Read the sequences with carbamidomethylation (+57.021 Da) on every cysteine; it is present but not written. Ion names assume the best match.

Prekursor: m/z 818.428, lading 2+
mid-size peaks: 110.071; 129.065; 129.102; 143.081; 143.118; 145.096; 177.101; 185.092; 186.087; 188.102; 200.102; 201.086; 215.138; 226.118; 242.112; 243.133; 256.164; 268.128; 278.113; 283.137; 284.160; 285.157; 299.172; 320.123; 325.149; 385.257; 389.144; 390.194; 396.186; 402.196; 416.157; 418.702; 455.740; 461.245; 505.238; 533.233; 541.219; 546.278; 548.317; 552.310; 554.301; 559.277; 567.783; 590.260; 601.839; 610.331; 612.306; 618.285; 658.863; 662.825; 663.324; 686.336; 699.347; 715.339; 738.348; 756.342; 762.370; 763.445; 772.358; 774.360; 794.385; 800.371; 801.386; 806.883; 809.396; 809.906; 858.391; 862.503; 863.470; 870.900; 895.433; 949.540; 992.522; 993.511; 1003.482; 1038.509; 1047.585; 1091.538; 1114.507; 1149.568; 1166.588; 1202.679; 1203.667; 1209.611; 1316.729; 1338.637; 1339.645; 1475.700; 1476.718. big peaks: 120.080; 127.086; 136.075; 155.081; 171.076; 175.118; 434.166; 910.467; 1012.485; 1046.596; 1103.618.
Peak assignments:
y10	1103.618
imm. Y	136.075
y9	1046.596
y1	175.118
b3	434.166
y6	763.445
b2	320.123
y11	1202.679
y3	385.257
y10^2+	552.310
b4	533.233
internal PSV	284.160
prec-NH3^2+	809.906
internal GPS	242.112
b3-H2O	416.157
y4	548.317
y12^2+	658.863
y11^2+	601.839
a4	505.238
y7	862.503
y12	1316.729
y8	949.540
b5	590.260
a1	129.065
Proposed peptide: (fo)-QYNVGPSVSKYPLR (prob. 0.90)
Formula: C74H114N20O22; Monoisotopic mass: 1634.8417 Da; Bond coverage: 10 of 13; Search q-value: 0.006; Protein: Fibronectin (FN1, P02751); Protein positions: 1041-1054; Organism: Homo sapiens; Neutral mass: 1634.841 Da; Order not fixed by the main ion series: Q1-Y2, S9-K10, P12-L13

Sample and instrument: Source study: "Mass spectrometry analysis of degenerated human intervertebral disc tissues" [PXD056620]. Sample species: Homo sapiens. Recorded for this sample: material: intervertebral disc; clinical group: degenerative disc disease. Digestion: trypsin. Precursors were fragmented using HCD; instrument: Q Exactive HF.